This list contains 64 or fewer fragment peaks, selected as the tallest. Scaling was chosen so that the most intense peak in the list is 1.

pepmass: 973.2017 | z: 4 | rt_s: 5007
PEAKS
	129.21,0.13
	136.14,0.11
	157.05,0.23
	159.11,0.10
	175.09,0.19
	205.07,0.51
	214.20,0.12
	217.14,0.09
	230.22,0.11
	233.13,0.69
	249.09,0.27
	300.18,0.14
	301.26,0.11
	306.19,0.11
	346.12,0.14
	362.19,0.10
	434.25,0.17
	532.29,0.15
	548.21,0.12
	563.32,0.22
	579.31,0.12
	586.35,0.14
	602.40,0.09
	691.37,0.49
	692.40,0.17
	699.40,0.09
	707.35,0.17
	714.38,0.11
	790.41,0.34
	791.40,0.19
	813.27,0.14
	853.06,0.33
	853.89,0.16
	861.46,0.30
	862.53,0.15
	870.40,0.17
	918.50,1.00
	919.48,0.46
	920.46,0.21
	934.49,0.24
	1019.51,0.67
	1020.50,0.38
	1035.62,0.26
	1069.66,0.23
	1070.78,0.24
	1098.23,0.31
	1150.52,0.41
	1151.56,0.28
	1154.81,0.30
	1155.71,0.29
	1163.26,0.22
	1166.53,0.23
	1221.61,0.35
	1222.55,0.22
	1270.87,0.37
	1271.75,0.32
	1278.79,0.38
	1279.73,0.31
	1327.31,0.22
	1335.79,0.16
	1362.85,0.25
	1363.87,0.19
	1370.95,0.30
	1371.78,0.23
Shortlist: {"TMIGEPM(ox)NFVHLTHIGSGEMGAGDGLAMTGAVQEQMR": "low", "TM(ox)IGEPMNFVHLTHIGSGEMGAGDGLAMTGAVQEQMR": "very low", "TMIGEPMNFVHLTHIGSGEM(ox)GAGDGLAMTGAVQEQMR": "very low"}
The site of the modification is ambiguous.
From protein: CDC42 small effector protein 1 (CDC42SE1, Q9NRR8); Species: Homo sapiens; Measured neutral mass: 3888.778 Da
Annotated peaks (first sequence): 157.05 -> y1-H2O, 175.09 -> y1, 205.07 -> a2, 233.13 -> b2, 306.19 -> y2, 346.12 -> b3, 434.25 -> y3, 532.29 -> b5, 563.32 -> y4, 691.37 -> y5, 692.40 -> y5 isotope, 790.41 -> y6, 791.40 -> y6 isotope, 853.06 -> b25^3, 861.46 -> y7, 862.53 -> y7 isotope, 918.50 -> y8, 919.48 -> y8 isotope, 1019.51 -> y9, 1020.50 -> y9 isotope, 1150.52 -> y10, 1151.56 -> y10 isotope, 1163.26 -> y33^3, 1221.61 -> y11, 1222.55 -> y11 isotope, 1278.79 -> b25^2, 1370.95 -> b27^2

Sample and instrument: Species of origin: Homo sapiens. Recorded for this sample: strain: HEK; material: cell lysate; extract: GFP-Trap immunoprecipitation, on-bead trypsin/LysC digest; time: 2 days after transfection. Proteolysis: trypsin. The spectra come from Orbitrap Fusion, and fragmentation was by HCD. The fragment scans are low resolution (about ±0.5 m/z).